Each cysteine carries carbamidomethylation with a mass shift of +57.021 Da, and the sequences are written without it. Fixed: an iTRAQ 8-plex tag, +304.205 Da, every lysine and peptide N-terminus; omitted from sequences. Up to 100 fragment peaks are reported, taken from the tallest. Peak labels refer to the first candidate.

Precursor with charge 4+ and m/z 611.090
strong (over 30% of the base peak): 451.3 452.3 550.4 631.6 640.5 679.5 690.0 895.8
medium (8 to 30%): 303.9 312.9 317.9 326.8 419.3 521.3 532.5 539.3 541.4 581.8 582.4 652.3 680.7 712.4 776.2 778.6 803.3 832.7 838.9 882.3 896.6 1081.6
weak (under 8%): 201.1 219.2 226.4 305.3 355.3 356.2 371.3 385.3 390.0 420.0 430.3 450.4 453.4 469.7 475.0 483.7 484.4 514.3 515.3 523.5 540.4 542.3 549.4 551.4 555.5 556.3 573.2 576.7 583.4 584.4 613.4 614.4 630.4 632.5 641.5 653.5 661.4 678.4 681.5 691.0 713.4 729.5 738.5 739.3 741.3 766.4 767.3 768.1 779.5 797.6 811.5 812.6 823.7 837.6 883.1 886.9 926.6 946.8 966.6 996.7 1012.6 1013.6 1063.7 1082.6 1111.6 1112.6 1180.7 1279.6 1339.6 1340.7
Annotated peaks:
m/z 451.3: y1
m/z 550.4: y2
m/z 679.5: y3
m/z 778.6: y4
m/z 1063.7: y7
m/z 631.6: y9 2+
m/z 803.3: y12 2+
m/z 838.9: y13 2+
m/z 895.8: y14 2+
m/z 539.3: b2
m/z 652.3: b3
m/z 326.8: b3 2+
m/z 766.4: b4
m/z 837.6: b5
m/z 419.3: b5 2+
m/z 966.6: b6
m/z 1081.6: b7
m/z 541.4: b7 2+
m/z 1180.7: b8
m/z 1279.6: b9
m/z 640.5: b9 2+
m/z 690.0: b10 2+
m/z 776.2: b12 2+
m/z 832.7: b13 2+
m/z 882.3: b14 2+
m/z 521.3: b2-H2O
m/z 532.5: y7 2+ or y2-H2O
m/z 581.8: y8 2+ or b8-H2O 2+
m/z 540.4: b2 isotope
m/z 551.4: y2 isotope
m/z 653.5: b3 isotope
m/z 680.7: y3 isotope
m/z 767.3: b4 isotope
m/z 779.5: y4 isotope
m/z 1082.6: b7 isotope
Shortlist:
1. M(ox)SINAEDVVVGDLVEVK (99%)
Share of listed intensity explained: 67%; Backbone bonds with an ion: 14 of 16; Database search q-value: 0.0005; Protein match: Sodium/potassium-transporting ATPase subunit alpha-1 (Atp1a1, P06685); Residues: 178-194

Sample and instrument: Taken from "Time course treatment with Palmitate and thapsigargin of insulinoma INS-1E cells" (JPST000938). The biological source of the sample is Rattus rattus. Sample details: material: INS-1E insulinoma cells; strain: INS-1E. The digest was prepared with trypsin. Precursors were fragmented using CID; instrument: LTQ Orbitrap Velos. The fragment scans are low resolution (about ±0.5 m/z).